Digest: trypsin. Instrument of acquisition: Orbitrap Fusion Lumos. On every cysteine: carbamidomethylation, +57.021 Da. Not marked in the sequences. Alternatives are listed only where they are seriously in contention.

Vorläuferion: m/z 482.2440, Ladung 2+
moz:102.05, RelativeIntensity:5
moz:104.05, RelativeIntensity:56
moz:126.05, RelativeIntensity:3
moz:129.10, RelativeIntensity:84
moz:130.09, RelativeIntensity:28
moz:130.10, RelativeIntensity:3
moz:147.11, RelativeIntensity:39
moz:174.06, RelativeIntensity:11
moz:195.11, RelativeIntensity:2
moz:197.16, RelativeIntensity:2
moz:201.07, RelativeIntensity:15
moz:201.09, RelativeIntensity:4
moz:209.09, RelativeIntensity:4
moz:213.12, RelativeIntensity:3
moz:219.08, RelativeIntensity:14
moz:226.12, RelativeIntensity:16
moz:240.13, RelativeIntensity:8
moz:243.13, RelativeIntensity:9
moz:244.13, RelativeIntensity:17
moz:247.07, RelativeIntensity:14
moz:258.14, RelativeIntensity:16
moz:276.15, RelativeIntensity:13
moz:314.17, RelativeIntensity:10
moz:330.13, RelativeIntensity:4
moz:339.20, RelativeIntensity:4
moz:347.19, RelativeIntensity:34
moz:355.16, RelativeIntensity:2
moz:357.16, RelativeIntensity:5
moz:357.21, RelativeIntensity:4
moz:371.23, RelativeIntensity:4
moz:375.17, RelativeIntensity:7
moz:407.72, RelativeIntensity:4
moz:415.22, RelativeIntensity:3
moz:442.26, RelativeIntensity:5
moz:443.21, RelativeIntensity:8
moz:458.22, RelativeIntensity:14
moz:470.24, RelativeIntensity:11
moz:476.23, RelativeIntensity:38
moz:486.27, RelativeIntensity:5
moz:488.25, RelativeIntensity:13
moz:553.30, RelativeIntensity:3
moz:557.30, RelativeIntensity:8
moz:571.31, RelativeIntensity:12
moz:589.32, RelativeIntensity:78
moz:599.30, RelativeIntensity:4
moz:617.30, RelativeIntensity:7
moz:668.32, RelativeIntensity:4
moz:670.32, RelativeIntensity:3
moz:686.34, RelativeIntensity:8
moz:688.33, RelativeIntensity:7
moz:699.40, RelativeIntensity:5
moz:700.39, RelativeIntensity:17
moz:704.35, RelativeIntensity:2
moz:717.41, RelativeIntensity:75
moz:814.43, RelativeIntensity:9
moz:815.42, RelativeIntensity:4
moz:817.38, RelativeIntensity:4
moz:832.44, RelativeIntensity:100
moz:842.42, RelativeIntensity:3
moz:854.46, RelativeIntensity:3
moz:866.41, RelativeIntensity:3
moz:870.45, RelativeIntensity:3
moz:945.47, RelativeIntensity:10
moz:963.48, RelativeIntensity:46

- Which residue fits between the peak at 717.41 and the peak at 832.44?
  They sit 115.03 apart, and that matches aspartate (D) (residue mass 115.03).

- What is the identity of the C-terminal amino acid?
  Lysine [K].

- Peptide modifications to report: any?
  No reportable modification.

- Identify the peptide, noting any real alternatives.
  MDKLEAEK, firm

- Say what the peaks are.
  - y7, 832.44
- y1-H2O, 129.10
- y5, 589.32
- y6, 717.41
- immonium M, 104.05
- parent, 963.48
- y1, 147.11
- y4, 476.23
- y3, 347.19
- y1-NH3, 130.09
- y6-NH3, 700.39
- internal DK, 244.13
- y2-H2O, 258.14
- a2, 219.08
- y4-H2O, 458.22
- b2, 247.07
- b4, 488.25
- y2, 276.15
- y5-H2O, 571.31
- b4-H2O, 470.24
- internal LEA, 314.17
- y7-H2O, 814.43
- internal LE, 243.13
- internal LEAE, 443.21
- b5, 617.30
- b6, 688.33
- b3, 375.17
- immonium E, 102.05
- internal KLEA, 442.26
- y6-H2O, 699.40
- b3-H2O, 357.16
- internal EA, 201.09
- internal DKL, 357.21
- b7, 817.38
- y7-NH3, 815.42
- internal EAE, 330.13
- internal KLE, 371.23
- y7-H2O^2, 407.72
- y1-H2O 13C, 130.10
- b6-H2O, 670.32

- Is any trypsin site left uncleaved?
  1, C-terminal to K3.